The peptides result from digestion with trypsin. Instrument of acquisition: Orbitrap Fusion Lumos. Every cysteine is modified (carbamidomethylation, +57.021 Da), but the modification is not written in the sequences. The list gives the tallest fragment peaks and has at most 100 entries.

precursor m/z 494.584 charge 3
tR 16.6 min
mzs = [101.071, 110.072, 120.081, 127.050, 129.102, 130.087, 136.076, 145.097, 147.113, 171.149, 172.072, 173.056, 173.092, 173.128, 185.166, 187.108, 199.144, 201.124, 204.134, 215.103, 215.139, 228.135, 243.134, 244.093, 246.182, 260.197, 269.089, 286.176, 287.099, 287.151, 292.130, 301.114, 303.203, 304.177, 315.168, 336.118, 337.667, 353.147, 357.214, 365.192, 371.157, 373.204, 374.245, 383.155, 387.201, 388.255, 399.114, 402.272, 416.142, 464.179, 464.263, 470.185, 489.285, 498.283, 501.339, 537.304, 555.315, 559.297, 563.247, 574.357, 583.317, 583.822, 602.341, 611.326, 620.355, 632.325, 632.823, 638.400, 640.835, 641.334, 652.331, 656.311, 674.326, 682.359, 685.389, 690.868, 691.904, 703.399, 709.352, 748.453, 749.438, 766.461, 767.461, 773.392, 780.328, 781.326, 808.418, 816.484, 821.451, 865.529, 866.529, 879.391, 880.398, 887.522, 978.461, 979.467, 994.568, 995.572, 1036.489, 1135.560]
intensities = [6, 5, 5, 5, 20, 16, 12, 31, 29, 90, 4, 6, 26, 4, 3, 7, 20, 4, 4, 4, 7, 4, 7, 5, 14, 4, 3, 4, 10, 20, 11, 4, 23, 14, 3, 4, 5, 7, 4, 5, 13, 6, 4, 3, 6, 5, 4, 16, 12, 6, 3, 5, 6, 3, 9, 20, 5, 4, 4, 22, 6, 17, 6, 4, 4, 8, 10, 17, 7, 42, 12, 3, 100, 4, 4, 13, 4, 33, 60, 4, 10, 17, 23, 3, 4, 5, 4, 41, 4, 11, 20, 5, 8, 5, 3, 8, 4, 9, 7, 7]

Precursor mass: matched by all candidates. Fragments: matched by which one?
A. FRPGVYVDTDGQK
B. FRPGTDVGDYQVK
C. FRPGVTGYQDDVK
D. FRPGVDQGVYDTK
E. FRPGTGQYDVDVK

Best fit: B

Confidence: 0.99
Fragment matches:
immonium Q	101.071
immonium F	120.081
y1-H2O	129.102
y1-NH3	130.087
immonium Y	136.076
y1	147.113
y2	246.182
b2-NH3	287.151
b2	304.177
int(GDY)	336.118
b6^2+	337.667
y3-NH3	357.214
int(PGTD)	371.157
b7^2+	387.201
int(GDYQ)	464.179
y4	537.304
b5	559.297
y5	652.331
b6-H2O	656.311
b6	674.326
y6	709.352
b7	773.392
y7	808.418
Likely co-fragmented peptide: VVDGNEVQHVVGVK (3+), giving b2 199.144, y3 303.203, y4 402.272, y5 501.339, y6 638.400, y7 766.461, y8 865.529, b9 978.461, y9 994.568